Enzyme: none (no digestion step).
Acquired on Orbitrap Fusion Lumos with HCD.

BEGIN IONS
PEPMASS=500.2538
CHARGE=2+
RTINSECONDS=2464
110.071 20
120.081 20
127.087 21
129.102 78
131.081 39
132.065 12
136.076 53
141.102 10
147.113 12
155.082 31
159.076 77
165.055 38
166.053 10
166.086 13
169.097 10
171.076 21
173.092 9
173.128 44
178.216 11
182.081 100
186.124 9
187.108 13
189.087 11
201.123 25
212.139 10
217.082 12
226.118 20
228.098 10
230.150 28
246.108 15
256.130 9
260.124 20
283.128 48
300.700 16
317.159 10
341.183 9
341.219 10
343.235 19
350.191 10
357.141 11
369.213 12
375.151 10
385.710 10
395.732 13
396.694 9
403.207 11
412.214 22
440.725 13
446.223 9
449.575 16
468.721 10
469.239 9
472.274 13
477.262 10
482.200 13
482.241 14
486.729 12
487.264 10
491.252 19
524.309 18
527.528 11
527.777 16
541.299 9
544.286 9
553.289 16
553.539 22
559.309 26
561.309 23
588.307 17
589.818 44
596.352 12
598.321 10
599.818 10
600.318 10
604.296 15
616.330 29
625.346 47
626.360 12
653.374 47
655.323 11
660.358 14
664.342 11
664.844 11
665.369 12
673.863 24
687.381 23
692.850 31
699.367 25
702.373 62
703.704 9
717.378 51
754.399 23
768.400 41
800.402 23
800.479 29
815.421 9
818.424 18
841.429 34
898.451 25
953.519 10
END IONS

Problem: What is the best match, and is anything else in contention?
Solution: TGSETKITY
Confidence: 0.99

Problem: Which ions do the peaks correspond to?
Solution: 182.081 y1; 159.076 b2; 136.076 imm Y; 717.378 b7; 283.128 y2; 131.081 a2; 841.429 y7; 699.367 b7-H2O; 898.451 y8; 754.399 y6; 412.214 y7-H2O^2; 343.235 int. TKI; 491.252 p-H2O^2; 818.424 b8; 524.309 y4; 604.296 b6; 246.108 b3; 440.725 y8-H2O^2; 472.274 int. ETKI; 357.141 b4-H2O; 375.151 b4; 228.098 b3-H2O; 350.191 b7-H2O^2; 446.223 int. SETK

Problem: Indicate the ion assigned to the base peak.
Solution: The peak at m/z 182.081 is the ion y1, which here means the last residue (Y), charge 1+.

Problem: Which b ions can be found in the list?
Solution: b2, b3, b4, b6, b7 and b8.

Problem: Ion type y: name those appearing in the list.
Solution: y1, y2, y4, y6, y7 and y8.

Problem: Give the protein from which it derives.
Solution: MAX gene-associated protein (MGA, Q8IWI9), residues 1916 to 1924.